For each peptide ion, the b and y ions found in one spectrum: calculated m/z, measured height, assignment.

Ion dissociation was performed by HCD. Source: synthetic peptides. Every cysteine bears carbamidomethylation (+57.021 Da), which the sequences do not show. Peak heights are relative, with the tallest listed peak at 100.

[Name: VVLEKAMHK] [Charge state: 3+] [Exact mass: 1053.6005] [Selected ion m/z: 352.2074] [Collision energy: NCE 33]
m=147.1128 h=100 y1
m=199.1441 h=21 b2
m=284.1717 h=82 y2
m=415.2122 h=34 y3
m=428.7391 h=24 y7 2+
m=486.2493 h=87 y4
m=614.3443 h=69 y5
m=743.3868 h=93 y6

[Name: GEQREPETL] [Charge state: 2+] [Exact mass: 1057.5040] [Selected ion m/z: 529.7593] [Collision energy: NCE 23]
m=132.1019 h=20 y1
m=187.0713 h=15 b2
m=233.1496 h=67 y2
m=315.1299 h=2 b3
m=349.1668 h=2 b6 2+
m=362.1922 h=1 y3
m=413.6881 h=13 b7 2+
m=436.7273 h=8 y7 2+
m=459.2449 h=23 y4
m=464.2120 h=85 b8 2+
m=471.2310 h=11 b4
m=588.2875 h=4 y5
m=600.2736 h=42 b5
m=697.3264 h=4 b6
m=744.3887 h=9 y6
m=826.3690 h=100 b7
m=872.4472 h=19 y7
m=927.4166 h=37 b8

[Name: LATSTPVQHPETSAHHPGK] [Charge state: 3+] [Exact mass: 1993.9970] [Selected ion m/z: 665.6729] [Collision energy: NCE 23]
m=185.1284 h=28 b2
m=286.1761 h=13 b3
m=301.1870 h=3 y3
m=474.2558 h=5 b5
m=761.3815 h=100 y14 2+
m=811.9053 h=23 y15 2+
m=847.9159 h=3 b16 2+
m=855.4213 h=38 y16 2+
m=905.9452 h=88 y17 2+
m=941.4637 h=14 y18 2+